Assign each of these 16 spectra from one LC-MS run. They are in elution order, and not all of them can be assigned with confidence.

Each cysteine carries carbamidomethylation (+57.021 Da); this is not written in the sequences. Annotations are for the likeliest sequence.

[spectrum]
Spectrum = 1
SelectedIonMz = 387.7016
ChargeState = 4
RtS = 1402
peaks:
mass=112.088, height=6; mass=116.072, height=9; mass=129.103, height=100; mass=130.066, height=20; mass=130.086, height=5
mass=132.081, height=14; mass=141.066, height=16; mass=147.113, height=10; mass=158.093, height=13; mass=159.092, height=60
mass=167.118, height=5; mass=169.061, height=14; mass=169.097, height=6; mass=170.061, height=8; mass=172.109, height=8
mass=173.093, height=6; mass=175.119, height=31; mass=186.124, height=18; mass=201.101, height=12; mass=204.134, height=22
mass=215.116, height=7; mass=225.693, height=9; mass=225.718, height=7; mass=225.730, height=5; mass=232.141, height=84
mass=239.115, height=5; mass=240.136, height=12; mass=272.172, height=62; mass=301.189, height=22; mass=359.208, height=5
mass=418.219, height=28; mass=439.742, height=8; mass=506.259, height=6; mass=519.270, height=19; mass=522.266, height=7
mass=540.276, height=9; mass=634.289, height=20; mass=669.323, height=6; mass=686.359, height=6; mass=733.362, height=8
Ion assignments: none
Sequence: no peptide assigned

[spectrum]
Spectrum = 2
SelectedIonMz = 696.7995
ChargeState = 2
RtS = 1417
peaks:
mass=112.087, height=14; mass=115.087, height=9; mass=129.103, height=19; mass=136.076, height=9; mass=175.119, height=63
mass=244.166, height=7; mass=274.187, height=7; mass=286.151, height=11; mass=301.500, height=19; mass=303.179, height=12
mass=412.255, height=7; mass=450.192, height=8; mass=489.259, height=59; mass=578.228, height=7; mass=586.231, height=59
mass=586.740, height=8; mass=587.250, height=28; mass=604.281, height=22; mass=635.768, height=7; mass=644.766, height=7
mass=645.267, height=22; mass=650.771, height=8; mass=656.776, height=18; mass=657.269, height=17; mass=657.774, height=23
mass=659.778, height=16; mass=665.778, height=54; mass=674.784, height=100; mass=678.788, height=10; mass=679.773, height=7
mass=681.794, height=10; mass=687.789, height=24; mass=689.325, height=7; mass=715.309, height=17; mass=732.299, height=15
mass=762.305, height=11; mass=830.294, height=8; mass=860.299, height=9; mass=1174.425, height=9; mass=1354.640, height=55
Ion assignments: none
Sequence: no reliable match

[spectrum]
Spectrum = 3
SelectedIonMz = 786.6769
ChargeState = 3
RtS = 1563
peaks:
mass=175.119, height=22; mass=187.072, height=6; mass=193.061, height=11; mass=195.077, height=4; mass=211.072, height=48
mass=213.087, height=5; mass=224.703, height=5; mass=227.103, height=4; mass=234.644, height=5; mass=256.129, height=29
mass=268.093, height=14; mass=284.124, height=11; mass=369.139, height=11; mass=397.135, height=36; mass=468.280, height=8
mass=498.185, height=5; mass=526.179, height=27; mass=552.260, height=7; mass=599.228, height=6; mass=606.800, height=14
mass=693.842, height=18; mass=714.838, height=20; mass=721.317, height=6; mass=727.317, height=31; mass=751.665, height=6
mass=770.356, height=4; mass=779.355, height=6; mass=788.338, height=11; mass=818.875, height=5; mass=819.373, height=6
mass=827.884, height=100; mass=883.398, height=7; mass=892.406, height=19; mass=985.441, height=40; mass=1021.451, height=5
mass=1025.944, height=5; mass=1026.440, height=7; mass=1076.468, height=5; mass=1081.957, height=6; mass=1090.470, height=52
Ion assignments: none
Sequence: unknown

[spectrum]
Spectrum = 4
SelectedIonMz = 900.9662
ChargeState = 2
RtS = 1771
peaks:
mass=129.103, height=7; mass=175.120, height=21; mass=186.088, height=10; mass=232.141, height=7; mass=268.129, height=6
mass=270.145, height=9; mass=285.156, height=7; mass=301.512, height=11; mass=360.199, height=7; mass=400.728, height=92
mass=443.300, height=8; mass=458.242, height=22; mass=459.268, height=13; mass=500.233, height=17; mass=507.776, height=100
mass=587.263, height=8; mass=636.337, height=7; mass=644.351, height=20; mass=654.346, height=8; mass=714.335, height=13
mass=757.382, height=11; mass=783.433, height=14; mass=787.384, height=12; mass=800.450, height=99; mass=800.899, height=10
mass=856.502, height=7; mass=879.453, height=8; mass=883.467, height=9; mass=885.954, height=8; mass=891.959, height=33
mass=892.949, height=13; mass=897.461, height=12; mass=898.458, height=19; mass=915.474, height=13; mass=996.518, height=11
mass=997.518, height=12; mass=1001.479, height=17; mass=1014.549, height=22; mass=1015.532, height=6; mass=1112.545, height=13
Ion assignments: none
Sequence: none found

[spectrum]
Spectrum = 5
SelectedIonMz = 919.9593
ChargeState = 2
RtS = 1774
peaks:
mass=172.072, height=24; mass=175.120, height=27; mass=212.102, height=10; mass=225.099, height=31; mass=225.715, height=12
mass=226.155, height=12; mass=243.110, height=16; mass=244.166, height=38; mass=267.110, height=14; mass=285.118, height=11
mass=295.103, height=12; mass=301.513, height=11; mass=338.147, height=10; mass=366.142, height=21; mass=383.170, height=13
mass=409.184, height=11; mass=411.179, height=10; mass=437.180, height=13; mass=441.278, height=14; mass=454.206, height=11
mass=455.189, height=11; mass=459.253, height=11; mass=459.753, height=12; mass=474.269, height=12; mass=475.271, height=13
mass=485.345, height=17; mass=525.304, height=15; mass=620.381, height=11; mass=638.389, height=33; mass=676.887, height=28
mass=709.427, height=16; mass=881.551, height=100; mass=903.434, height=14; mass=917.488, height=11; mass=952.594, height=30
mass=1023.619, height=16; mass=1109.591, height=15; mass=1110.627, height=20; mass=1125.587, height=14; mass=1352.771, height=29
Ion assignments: none
Sequence: no reliable match

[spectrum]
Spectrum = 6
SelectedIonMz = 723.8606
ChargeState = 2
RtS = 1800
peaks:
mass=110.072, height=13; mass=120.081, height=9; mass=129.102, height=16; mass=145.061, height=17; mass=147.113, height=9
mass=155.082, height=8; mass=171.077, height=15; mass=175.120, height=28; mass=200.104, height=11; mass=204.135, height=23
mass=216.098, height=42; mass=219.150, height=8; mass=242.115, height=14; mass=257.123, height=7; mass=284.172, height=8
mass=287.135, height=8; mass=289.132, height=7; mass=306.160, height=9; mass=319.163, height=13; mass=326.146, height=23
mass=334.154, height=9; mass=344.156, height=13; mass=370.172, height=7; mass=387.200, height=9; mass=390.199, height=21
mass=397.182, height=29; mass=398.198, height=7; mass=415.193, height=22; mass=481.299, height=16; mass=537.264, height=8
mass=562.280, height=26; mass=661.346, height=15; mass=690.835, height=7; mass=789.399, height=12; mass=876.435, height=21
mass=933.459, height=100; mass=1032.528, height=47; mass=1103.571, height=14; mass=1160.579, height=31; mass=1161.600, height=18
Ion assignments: none
Sequence: no peptide assigned

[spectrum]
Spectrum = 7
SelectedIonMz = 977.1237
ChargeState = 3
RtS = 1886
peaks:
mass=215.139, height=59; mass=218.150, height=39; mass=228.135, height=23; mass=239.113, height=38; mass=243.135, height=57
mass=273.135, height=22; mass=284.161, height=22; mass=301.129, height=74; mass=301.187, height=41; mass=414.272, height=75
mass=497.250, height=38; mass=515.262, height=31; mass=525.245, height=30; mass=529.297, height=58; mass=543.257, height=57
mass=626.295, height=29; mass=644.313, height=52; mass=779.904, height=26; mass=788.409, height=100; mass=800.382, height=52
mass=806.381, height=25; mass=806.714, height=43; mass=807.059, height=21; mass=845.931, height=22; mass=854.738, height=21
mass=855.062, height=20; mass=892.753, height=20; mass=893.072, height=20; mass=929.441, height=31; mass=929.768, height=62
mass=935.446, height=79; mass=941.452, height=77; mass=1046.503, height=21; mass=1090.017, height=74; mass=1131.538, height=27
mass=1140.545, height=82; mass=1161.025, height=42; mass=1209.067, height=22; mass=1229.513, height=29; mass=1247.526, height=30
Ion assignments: none
Sequence: not identified

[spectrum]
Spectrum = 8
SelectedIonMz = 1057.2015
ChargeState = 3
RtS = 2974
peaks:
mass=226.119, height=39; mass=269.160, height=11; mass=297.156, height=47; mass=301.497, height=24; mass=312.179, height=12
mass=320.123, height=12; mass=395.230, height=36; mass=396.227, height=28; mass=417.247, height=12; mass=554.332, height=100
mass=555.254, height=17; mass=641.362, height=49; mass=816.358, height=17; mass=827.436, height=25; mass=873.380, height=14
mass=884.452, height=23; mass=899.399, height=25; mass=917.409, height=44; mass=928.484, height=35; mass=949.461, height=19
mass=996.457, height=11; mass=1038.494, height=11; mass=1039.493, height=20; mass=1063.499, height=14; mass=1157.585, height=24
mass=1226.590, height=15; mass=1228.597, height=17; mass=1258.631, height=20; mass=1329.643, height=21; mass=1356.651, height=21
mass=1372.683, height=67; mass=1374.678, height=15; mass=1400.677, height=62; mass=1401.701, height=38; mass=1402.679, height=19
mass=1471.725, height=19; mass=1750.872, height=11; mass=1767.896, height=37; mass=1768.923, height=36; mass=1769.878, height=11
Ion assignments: none
Sequence: none found

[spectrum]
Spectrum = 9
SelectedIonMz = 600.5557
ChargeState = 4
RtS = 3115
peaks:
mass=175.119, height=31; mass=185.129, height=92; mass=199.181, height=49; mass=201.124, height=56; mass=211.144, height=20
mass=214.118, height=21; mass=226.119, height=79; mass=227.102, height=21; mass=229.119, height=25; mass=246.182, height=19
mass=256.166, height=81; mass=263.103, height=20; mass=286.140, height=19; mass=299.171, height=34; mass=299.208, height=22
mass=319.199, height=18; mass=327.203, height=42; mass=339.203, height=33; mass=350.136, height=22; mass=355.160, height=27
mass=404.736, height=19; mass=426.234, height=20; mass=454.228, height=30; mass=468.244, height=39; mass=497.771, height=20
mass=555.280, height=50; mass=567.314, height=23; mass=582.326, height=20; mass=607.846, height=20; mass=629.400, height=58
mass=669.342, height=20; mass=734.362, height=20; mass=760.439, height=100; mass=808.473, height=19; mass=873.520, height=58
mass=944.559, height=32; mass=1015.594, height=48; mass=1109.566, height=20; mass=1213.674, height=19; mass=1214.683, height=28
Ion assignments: none
Sequence: no confident match
Seems to contain ions of: LAAALMGIQAIK, charge 2, m/z 600.37; its peaks: 185.129 b2; 256.166 b3; 327.203 b4; 629.400 y6; 760.439 y7; 873.520 y8; 944.559 y9; 1015.594 y10

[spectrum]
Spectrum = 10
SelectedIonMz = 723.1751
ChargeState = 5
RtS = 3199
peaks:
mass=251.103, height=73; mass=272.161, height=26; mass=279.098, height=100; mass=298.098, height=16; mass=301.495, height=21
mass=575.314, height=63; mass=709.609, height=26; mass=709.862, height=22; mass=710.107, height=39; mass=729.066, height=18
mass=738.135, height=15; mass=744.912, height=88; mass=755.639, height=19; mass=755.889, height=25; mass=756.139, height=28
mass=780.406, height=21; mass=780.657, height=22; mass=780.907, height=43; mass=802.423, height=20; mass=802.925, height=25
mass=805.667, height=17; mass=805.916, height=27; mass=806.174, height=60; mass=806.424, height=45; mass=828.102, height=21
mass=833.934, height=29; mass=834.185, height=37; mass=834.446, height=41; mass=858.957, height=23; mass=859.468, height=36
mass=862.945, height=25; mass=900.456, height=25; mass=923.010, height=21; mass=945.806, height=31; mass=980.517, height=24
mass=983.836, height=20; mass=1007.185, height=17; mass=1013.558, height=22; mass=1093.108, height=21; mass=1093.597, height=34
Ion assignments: none
Sequence: no reliable match

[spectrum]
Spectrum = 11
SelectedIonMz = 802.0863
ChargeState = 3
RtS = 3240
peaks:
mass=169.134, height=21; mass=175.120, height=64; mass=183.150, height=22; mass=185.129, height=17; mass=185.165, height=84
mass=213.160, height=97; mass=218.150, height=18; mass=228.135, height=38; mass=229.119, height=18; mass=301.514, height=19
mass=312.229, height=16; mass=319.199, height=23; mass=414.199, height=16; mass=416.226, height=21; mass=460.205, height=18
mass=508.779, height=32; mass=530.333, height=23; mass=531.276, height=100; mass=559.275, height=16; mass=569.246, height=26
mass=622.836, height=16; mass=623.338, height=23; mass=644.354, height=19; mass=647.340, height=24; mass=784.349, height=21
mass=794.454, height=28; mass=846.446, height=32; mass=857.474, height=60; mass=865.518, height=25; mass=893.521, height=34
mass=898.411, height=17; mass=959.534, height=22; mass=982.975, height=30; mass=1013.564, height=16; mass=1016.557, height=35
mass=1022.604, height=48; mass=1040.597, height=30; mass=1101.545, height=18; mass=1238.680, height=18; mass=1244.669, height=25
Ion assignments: none
Sequence: no confident match

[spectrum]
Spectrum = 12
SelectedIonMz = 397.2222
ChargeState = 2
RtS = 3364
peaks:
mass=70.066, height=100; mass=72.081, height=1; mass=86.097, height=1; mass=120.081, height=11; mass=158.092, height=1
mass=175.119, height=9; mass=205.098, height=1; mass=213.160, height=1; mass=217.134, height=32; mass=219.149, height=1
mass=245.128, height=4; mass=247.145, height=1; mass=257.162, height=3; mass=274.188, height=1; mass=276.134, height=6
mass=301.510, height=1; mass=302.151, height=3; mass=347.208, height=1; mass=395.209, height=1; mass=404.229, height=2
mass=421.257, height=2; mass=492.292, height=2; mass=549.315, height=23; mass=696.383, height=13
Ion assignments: 86.097 imm(L/I); 120.081 imm(F); 158.092 y1-NH3; 175.119 y1; 217.134 a2; 245.128 b2; 302.151 b3; 492.292 y4; 549.315 y5
Sequence: IMGFGLR 25%

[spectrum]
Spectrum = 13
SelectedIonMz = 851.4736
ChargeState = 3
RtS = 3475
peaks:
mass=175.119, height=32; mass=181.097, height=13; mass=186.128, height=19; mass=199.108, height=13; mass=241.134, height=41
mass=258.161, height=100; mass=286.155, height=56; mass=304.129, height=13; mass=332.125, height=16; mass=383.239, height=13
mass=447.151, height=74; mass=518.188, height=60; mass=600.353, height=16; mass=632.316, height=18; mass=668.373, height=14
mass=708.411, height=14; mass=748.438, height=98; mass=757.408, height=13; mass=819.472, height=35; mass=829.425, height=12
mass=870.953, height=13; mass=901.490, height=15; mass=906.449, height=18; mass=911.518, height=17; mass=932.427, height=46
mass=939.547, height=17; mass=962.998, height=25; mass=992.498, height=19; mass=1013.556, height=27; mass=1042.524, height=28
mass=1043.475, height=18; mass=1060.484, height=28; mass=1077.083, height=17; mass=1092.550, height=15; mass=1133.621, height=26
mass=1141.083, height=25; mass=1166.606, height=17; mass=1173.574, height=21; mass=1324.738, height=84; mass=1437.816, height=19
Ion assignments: none
Sequence: no reliable match

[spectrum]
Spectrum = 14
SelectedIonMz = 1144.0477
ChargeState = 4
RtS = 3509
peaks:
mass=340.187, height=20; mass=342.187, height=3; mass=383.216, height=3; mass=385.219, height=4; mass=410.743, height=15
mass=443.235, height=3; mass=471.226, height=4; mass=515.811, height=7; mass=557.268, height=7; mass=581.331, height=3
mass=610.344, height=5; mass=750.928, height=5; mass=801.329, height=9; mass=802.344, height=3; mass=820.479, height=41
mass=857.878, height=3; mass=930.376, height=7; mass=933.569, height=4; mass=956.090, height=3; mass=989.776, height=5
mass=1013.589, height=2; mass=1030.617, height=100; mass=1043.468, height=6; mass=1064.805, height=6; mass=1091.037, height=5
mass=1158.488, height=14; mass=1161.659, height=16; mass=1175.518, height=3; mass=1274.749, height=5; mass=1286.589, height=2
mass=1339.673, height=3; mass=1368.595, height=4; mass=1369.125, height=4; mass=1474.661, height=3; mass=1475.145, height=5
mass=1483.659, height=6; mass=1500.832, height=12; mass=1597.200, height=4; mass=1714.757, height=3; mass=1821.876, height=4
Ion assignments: none
Sequence: unassigned

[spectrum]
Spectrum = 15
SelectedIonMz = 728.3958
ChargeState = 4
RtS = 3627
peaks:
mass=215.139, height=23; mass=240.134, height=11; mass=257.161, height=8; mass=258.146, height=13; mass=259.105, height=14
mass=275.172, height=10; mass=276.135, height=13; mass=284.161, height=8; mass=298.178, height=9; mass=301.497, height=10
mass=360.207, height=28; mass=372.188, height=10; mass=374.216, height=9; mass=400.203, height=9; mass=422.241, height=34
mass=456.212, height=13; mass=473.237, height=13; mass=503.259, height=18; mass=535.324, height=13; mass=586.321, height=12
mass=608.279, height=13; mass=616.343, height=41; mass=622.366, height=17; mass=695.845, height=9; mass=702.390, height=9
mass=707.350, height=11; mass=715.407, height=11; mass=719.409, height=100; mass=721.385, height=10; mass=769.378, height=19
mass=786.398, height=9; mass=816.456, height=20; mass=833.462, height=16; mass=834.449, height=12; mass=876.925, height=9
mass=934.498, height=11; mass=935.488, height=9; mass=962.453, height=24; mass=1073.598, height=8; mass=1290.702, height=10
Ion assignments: none
Sequence: no peptide assigned

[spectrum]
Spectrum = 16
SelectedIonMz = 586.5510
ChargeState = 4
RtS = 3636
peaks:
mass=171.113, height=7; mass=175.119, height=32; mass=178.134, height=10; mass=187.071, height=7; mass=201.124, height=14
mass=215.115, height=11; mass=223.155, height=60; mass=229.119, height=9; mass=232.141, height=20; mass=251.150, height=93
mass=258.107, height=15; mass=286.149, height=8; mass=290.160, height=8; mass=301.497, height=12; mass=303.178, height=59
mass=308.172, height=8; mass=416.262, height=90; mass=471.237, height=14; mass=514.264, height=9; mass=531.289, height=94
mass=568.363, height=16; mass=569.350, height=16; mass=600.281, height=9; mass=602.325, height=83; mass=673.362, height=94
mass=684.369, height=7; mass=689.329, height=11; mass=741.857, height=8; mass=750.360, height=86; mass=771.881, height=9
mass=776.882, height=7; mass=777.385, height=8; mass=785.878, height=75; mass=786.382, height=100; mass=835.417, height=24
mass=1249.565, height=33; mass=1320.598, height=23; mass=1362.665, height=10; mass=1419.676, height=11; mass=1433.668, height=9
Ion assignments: none
Sequence: none found

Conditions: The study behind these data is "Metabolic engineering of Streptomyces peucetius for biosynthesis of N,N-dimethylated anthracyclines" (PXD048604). Species sampled: Streptomyces peucetius subsp. caesius. The proteins had been digested by trypsin. Mass spectrometer Q Exactive HF, fragmentation HCD.